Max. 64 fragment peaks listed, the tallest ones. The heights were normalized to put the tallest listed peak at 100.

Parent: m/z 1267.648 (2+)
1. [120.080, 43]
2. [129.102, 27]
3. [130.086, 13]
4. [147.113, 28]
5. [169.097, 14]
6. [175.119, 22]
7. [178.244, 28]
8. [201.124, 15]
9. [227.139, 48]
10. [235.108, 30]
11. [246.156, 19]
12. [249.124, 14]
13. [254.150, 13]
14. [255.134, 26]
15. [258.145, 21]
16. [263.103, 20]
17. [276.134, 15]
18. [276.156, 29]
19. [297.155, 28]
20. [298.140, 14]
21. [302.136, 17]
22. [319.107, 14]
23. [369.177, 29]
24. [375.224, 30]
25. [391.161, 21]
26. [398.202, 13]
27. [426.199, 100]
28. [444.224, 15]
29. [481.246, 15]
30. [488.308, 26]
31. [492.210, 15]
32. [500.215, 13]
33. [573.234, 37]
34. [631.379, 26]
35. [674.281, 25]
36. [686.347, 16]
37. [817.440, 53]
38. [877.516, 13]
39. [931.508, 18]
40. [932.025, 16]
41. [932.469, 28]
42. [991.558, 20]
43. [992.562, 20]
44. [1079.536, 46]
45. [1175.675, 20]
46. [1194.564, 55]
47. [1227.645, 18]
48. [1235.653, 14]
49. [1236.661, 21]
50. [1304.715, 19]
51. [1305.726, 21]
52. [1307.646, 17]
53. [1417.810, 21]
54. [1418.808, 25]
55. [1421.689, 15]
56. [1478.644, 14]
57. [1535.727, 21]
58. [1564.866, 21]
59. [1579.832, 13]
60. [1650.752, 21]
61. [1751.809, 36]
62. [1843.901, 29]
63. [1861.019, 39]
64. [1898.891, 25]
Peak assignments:
  120.080 imm(F)
  129.102 y1-H2O
  130.086 y1-NH3
  147.113 y1
  227.139 a2
  255.134 b2
  258.145 y2-H2O
  276.156 y2
  297.155 int. PAQ
  319.107 int. NGM(ox)
  369.177 b3
  375.224 y3
  398.202 a4
  426.199 b4
  444.224 int. PAQF
  488.308 y4
  573.234 b5
  674.281 b6
  686.347 int. PAQFLE
  877.516 y7
  991.558 y8
  992.562 y8 13C
  1175.675 y10
  1235.653 prec-CH4SO(2+)
  1304.715 y11
  1305.726 y11 13C
  1417.810 y12
  1418.808 y12 13C
  1564.866 y13
  1861.019 y16
Proposed sequence: (+26)-DLNGM(ox)TPAQFLEALNKNFIVEK
Reliability: 0.90
Theoretical neutral mass: 2533.2887 Da
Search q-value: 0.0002
Measured neutral mass: 2533.281 Da
Order not shown by the fragments: D1-L2, P7-Q9, A13-L14, K16-F18

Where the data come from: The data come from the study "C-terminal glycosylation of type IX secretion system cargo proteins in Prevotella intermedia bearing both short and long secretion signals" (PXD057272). In terms of species, the sample is from Prevotella intermedia ATCC 25611 = DSM 20706. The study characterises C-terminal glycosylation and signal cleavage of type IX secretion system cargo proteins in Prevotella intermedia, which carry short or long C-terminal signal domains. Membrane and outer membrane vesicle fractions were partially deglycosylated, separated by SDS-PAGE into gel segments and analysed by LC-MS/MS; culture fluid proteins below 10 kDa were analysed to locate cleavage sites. enzyme=trypsin. Analysis was carried out on Orbitrap Fusion Lumos.